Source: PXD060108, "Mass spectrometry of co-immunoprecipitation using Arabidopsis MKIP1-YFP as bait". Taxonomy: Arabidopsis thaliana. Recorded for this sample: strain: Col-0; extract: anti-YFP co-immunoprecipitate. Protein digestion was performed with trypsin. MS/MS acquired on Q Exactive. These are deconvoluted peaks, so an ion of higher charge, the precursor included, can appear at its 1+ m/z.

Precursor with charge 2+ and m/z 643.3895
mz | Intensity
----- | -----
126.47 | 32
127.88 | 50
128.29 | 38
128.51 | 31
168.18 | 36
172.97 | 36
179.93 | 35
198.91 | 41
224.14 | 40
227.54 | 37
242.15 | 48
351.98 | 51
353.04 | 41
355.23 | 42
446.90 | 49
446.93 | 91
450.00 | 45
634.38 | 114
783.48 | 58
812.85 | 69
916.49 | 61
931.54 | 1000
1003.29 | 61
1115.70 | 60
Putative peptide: QLLPSLSSLLSK
ID confidence: fairly high, 90%
Chemical formula: C58H104N14O18
Calculated mass: 1284.7653 Da
Error: -0.7 ppm
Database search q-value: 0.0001
Order taken from the database: Q1-L2, P4-L6, S7-K12
Fragment matches:
  634.38 y6
  931.54 y9
  242.15 b2
  355.23 b3
  224.14 b2-H2O